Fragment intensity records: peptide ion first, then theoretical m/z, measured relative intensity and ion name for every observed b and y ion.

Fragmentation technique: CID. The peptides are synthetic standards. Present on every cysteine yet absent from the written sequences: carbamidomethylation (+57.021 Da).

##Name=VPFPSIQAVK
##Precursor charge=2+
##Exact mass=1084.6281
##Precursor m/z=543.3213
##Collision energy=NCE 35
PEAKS
197.1284 (8) (b2)
246.1812 (2) (y2)
317.2183 (1) (y3)
323.2001 (1) (y6^2+)
344.1969 (12) (b3)
371.7265 (13) (y7^2+)
441.2496 (1) (b4)
445.2607 (48) (y8^2+)
445.2769 (48) (y4)
493.7871 (81) (y9^2+)
528.2817 (1) (b5)
558.3610 (1) (y5)
641.3657 (1) (b6)
645.3930 (8) (y6)
742.4457 (100) (y7)
769.4243 (1) (b7)
840.4614 (4) (b8)
889.5142 (32) (y8)
939.5298 (5) (b9)
986.5670 (4) (y9)
END

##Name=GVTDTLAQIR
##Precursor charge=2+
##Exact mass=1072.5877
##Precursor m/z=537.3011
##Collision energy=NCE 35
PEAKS
157.0972 (3) (b2)
175.1190 (20) (y1)
258.1448 (9) (b3)
288.2030 (49) (y2)
300.6950 (1) (y5^2+)
351.2189 (1) (y6^2+)
373.1718 (9) (b4)
408.7323 (2) (y7^2+)
416.2616 (41) (y3)
474.2195 (21) (b5)
487.2987 (100) (y4)
587.3035 (55) (b6)
600.3828 (23) (y5)
658.3406 (18) (b7)
701.4304 (12) (y6)
786.3992 (13) (b8)
816.4574 (9) (y7)
899.4833 (9) (b9)
917.5051 (7) (y8)
END

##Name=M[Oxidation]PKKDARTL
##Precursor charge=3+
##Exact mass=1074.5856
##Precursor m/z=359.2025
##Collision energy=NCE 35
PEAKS
132.1019 (2) (y1)
187.0988 (2) (b3^2+)
195.1290 (1) (y3^2+)
230.6475 (2) (y4^2+)
233.1496 (4) (y2)
245.0954 (4) (b2)
251.1463 (8) (b4^2+)
288.1610 (10) (y5^2+)
308.6598 (29) (b5^2+)
344.1783 (11) (b6^2+)
352.2085 (12) (y6^2+)
373.1904 (2) (b3)
389.2507 (11) (y3)
416.2560 (17) (y7^2+)
422.2289 (4) (b7^2+)
460.2878 (39) (y4)
464.7823 (100) (y8^2+)
472.7527 (5) (b8^2+)
501.2854 (7) (b4)
575.3148 (18) (y5)
616.3123 (1) (b5)
703.4097 (4) (y6)
831.5047 (1) (y7)
END

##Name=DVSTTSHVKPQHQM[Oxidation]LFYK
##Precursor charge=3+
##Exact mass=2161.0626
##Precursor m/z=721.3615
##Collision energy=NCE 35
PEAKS
215.1026 (3) (b2)
229.1259 (1) (y3^2+)
302.1347 (2) (b3)
310.1761 (5) (y2)
359.1856 (1) (y5^2+)
403.1823 (1) (b4)
414.1983 (4) (b8^2+)
423.2149 (2) (y6^2+)
457.2445 (5) (y3)
478.2458 (1) (b9^2+)
491.7444 (5) (y7^2+)
504.2300 (2) (b5)
526.7722 (3) (b10^2+)
570.3286 (3) (y4)
591.2620 (3) (b6)
604.3000 (35) (y9^2+)
659.3309 (12) (b12^2+)
668.3475 (17) (y10^2+)
723.3602 (1) (b13^2+)
728.3210 (8) (b7)
786.4112 (26) (y12^2+)
796.8779 (2) (b14^2+)
827.3893 (15) (b8)
829.9272 (38) (y13^2+)
845.4226 (7) (y6)
853.4200 (8) (b15^2+)
880.4510 (34) (y14^2+)
926.9542 (20) (b16^2+)
930.9749 (26) (y15^2+)
955.4843 (11) (b9)
974.4909 (100) (y16^2+)
982.4815 (7) (y7)
1008.4858 (24) (b17^2+)
1052.5371 (2) (b10)
1110.5400 (1) (y8)
1180.5957 (2) (b11)
1207.5929 (10) (y9)
1317.6545 (1) (b12)
1335.6877 (2) (y10)
1434.7562 (1) (y11)
END

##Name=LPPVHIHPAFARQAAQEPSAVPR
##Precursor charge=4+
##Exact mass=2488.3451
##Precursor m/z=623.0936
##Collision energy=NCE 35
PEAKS
175.1190 (1) (y1)
186.1237 (1) (y3^2+)
211.1441 (26) (b2)
265.1583 (1) (y5^2+)
272.1717 (9) (y2)
297.8448 (2) (b8^3+)
308.1969 (3) (b3)
313.6847 (51) (y6^2+)
321.5239 (2) (b9^3+)
329.2078 (3) (b6^2+)
370.5467 (2) (b10^3+)
371.2401 (10) (y3)
378.2060 (2) (y7^2+)
394.2257 (4) (b11^3+)
407.2653 (9) (b4)
437.2372 (4) (y12^3+)
442.2352 (16) (y8^2+)
442.2773 (16) (y4)
446.2594 (12) (b12^3+)
446.2636 (12) (b8^2+)
460.9163 (5) (y13^3+)
481.7822 (25) (b9^2+)
512.6246 (28) (b14^3+)
513.2723 (13) (y10^2+)
529.3093 (50) (y5)
533.6181 (14) (y15^3+)
544.3242 (11) (b5)
555.3163 (9) (b10^2+)
565.9691 (100) (y16^3+)
577.3016 (47) (y11^2+)
578.9899 (43) (b16^3+)
590.8349 (94) (b11^2+)
626.3621 (5) (y6)
649.3500 (8) (y18^3+)
654.3550 (8) (b18^3+)
655.3522 (7) (y12^2+)
657.4083 (13) (b6)
668.8855 (11) (b12^2+)
683.3657 (9) (b19^3+)
690.8707 (9) (y13^2+)
695.0363 (42) (y19^3+)
707.0447 (16) (b20^3+)
728.0591 (33) (y20^3+)
740.0675 (20) (b21^3+)
755.4046 (34) (y7)
764.4050 (37) (y14^2+)
768.4333 (51) (b14^2+)
772.4185 (14) (b22^3+)
792.7610 (87) (y22^3+)
794.4672 (36) (b7)
799.9235 (19) (y15^2+)
848.4499 (50) (y16^2+)
867.9812 (13) (b16^2+)
883.4632 (6) (y8)
891.5200 (5) (b8)
932.5024 (54) (b17^2+)
954.5003 (4) (y9)
962.5571 (7) (b9)
973.5214 (6) (y18^2+)
1024.5449 (1) (b19^2+)
1025.5375 (1) (y10)
1109.5977 (1) (b21^2+)
1109.6255 (1) (b10)
1140.1115 (1) (y21^2+)
END

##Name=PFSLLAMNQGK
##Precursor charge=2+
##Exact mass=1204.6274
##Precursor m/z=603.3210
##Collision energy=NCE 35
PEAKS
204.1343 (2) (y2)
245.1284 (17) (b2)
289.1418 (1) (y5^2+)
324.6603 (1) (y6^2+)
332.1605 (19) (b3)
332.1928 (19) (y3)
381.2024 (1) (y7^2+)
437.7444 (1) (y8^2+)
445.2445 (19) (b4)
446.2358 (26) (y4)
481.2604 (1) (y9^2+)
554.7946 (2) (y10^2+)
558.3286 (41) (b5)
577.2762 (46) (y5)
629.3657 (26) (b6)
648.3134 (100) (y6)
760.4062 (12) (b7)
761.3975 (61) (y7)
874.4492 (23) (b8)
874.4815 (23) (y8)
961.5135 (77) (y9)
1002.5077 (4) (b9)
1059.5292 (2) (b10)
1108.5819 (8) (y10)
END

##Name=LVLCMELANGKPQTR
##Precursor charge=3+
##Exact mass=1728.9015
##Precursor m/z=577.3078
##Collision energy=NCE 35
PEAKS
175.1190 (1) (y1)
213.1598 (7) (b2)
251.1426 (1) (y4^2+)
276.1666 (1) (y2)
315.1901 (1) (y5^2+)
326.2438 (3) (b3)
343.7008 (1) (y6^2+)
400.7223 (2) (y7^2+)
404.2252 (1) (y3)
436.2408 (1) (y8^2+)
486.2745 (3) (b4)
501.2780 (3) (y4)
557.3042 (7) (y10^2+)
617.3149 (2) (b5)
622.8244 (31) (y11^2+)
629.3729 (1) (y5)
663.8491 (1) (b12^2+)
686.3944 (1) (y6)
702.8398 (50) (y12^2+)
746.3575 (1) (b6)
759.3818 (100) (y13^2+)
778.4022 (1) (b14^2+)
800.4373 (1) (y7)
808.9160 (5) (y14^2+)
859.4416 (1) (b7)
871.4744 (1) (y8)
930.4787 (1) (b8)
984.5585 (1) (y9)
1044.5216 (1) (b9)
1101.5431 (1) (b10)
1113.6011 (1) (y10)
1229.6381 (1) (b11)
1244.6416 (1) (y11)
END

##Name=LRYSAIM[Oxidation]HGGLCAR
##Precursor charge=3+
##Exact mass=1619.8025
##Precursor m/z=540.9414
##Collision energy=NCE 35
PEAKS
175.1190 (1) (y1)
217.1315 (1) (b3^2+)
246.1561 (1) (y2)
260.1390 (1) (y4^2+)
270.1924 (1) (b2)
288.6497 (1) (y5^2+)
296.1661 (1) (b5^2+)
317.1605 (1) (y6^2+)
352.7081 (1) (b6^2+)
385.6899 (9) (y7^2+)
406.1867 (1) (y3)
426.2258 (2) (b7^2+)
433.2558 (1) (b3)
459.2076 (3) (y8^2+)
494.7553 (5) (b8^2+)
515.7497 (1) (y9^2+)
520.2878 (100) (b4)
523.2660 (10) (b9^2+)
551.7767 (1) (b10^2+)
576.2922 (6) (y5)
591.3250 (3) (b5)
594.7842 (1) (y11^2+)
608.3188 (1) (b11^2+)
633.3137 (17) (y6)
676.3159 (3) (y12^2+)
688.3341 (1) (b12^2+)
704.4090 (6) (b6)
723.8527 (1) (b13^2+)
754.3665 (1) (y13^2+)
770.3726 (8) (y7)
851.4444 (6) (b7)
917.4080 (1) (y8)
988.5033 (1) (b8)
1045.5248 (1) (b9)
1101.5292 (1) (y10)
1102.5463 (1) (b10)
1215.6302 (1) (b11)
END

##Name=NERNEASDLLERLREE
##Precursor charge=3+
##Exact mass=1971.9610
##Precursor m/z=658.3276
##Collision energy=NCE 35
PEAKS
217.1057 (1) (y3^2+)
244.0928 (1) (b2)
277.1030 (1) (y2)
322.1433 (1) (b5^2+)
351.6983 (8) (y5^2+)
400.1939 (3) (b3)
401.1779 (1) (b7^2+)
416.2196 (1) (y6^2+)
433.2041 (2) (y3)
458.6914 (2) (b8^2+)
472.7616 (2) (y7^2+)
514.2368 (2) (b4)
515.2334 (2) (b9^2+)
529.3036 (100) (y8^2+)
546.2882 (5) (y4)
586.8171 (3) (y9^2+)
636.2968 (3) (b11^2+)
643.2794 (12) (b5)
665.8517 (4) (y11^2+)
702.3893 (1) (y5)
714.3165 (5) (b6)
714.3473 (5) (b12^2+)
730.3730 (5) (y12^2+)
770.8893 (3) (b13^2+)
787.3945 (12) (y13^2+)
801.3486 (2) (b7)
831.4319 (1) (y6)
848.9399 (3) (b14^2+)
865.4450 (2) (y14^2+)
913.4612 (2) (b15^2+)
916.3755 (41) (b8)
944.5160 (1) (y7)
1029.4596 (4) (b9)
1057.6000 (1) (y8)
1142.5437 (1) (b10)
1271.5862 (2) (b11)
1330.6962 (1) (y11)
END